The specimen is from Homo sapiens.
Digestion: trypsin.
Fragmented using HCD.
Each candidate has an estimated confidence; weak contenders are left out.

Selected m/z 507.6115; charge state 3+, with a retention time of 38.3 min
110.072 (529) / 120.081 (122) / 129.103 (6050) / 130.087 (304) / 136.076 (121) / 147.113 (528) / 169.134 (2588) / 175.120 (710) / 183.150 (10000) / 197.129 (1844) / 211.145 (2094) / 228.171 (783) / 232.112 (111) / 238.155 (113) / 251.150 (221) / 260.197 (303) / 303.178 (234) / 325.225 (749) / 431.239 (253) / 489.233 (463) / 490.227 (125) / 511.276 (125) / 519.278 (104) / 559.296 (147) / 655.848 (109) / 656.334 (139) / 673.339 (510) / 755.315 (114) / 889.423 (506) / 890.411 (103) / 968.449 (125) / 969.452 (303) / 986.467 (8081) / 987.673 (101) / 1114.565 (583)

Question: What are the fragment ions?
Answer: 175.120: y1 +R | 303.178: y2 +Q | 431.239: y3 +Q | 559.296: y4 +Q | 673.339: y5 +N | 889.423: y7 +SE | 986.467: y8 +P | 1114.565: y9 +K | 655.848: y11²⁺ +PV | 211.145: b2 +PI | 968.449: y8-H2O | 183.150: a2 | 169.134: int PV-CO | 197.129: int PV | 228.171: int VK | 325.225: int PVK

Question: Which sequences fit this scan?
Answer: PIPVKPSENQQQR
Estimated confidence: 0.99